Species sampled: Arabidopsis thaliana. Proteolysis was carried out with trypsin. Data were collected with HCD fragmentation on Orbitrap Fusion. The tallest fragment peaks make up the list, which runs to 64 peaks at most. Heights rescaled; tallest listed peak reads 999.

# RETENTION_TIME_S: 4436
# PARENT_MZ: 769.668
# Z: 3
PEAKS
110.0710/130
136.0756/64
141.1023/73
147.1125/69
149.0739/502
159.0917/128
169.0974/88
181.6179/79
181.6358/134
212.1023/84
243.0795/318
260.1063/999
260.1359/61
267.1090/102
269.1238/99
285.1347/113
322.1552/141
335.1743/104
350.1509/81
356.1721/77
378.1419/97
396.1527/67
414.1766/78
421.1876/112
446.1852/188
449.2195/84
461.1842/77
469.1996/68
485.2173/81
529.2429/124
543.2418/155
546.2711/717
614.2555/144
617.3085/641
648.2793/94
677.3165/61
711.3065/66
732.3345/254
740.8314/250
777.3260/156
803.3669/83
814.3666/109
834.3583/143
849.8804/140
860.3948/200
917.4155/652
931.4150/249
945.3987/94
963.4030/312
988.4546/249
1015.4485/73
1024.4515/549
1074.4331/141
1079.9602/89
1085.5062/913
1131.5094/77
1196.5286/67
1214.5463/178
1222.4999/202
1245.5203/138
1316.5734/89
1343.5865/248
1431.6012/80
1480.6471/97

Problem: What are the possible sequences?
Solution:
  MQWYAFHEEPAGGADAPNGMK, 99%

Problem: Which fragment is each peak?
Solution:
y1 147.1125
y3 335.1743
y4 449.2195
y5 546.2711
y6 617.3085
y7 732.3345
y8 803.3669
y9 860.3948
y10 917.4155
y11 988.4546
y12 1085.5062
y13 1214.5463
y14 1343.5865
y15 1480.6471
y15(2+) 740.8314
y16(2+) 814.3666
y17(2+) 849.8804
y18(2+) 931.4150
y19(2+) 1024.4515
b2 260.1063
b3 446.1852
b9 1222.4999
y5-NH3 529.2429
y13-H2O 1196.5286
y20-NH3(2+) 1079.9602
b2-NH3 243.0795
int PA-CO 141.1023
int PA 169.0974
int PN 212.1023
int HE 267.1090
int PNG 269.1238
int FH 285.1347
int WY-CO 322.1552
int WY 350.1509
int AFH 356.1721
int HEE-H2O 378.1419
int HEE 396.1527
int FHE 414.1766
int WYA 421.1876
int AFHE 485.2173
imm H 110.0710
imm Y 136.0756
imm W 159.0917

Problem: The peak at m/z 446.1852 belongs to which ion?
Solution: mz=446.1852; ion=b3; description=the first 3 residues (MQW), charge 1+

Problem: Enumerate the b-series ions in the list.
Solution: b2, b3 and b9.